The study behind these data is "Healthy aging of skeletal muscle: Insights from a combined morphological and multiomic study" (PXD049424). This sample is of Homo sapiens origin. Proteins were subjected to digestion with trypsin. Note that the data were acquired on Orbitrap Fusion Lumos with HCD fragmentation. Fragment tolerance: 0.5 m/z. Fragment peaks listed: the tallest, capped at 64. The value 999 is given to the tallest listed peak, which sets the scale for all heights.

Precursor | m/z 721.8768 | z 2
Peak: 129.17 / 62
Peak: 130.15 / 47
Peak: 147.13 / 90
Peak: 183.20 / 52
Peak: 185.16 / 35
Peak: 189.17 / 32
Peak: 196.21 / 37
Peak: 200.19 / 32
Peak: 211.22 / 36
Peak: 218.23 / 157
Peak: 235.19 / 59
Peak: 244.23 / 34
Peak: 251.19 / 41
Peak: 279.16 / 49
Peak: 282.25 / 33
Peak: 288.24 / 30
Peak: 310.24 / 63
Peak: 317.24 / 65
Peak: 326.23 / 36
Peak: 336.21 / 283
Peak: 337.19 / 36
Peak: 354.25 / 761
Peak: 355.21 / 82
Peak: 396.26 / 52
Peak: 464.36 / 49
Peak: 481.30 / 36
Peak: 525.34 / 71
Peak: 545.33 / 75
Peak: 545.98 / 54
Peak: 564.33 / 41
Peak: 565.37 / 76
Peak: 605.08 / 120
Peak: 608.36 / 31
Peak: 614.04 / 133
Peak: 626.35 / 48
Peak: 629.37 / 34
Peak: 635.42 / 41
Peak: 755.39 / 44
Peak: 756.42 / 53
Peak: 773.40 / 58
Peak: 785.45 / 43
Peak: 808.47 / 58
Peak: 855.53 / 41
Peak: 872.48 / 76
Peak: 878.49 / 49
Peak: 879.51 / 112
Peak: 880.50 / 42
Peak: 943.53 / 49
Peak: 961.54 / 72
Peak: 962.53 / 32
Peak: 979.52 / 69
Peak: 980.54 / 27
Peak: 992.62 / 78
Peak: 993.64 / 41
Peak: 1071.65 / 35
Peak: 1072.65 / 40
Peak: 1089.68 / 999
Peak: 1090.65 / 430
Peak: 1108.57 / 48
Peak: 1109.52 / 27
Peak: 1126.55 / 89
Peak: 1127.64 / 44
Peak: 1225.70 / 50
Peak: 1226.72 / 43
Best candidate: CLHPLANETFVAK, near certain, 99%
Theoretical neutral mass: 1441.7388 Da | Precursor error: +0.2 ppm | Intensity explained: 77% | Protein: Four and a half LIM domains protein 1 (FHL1, Q13642) | Position in protein: 71-83 | Precursor neutral mass: 1441.739 Da
Assignments: y1 147.13, y2 218.23, y3 317.24, y4 464.36, y5 565.37, y7 808.47, y8 879.51, y9 992.62, y10 1089.68, y10++ 545.33, y11++ 614.04, b3 354.25, b5 564.33, b6 635.42, b8 878.49, b9 979.52, b10 1126.55, b11 1225.70, y1-H2O 129.17, y2-H2O 200.19, y10-H2O 1071.65, y10-NH3 1072.65, b3-H2O 336.21, b9-H2O 961.54, b10-H2O 1108.57, a2 189.17, a3 326.23, y11-H2O++ or b11-NH3++ 605.08, b3 M+1 355.21, y8 M+1 880.50, b9 M+1 980.54, y9 M+1 993.64, y10 M+1 1090.65, b10 M+1 1127.64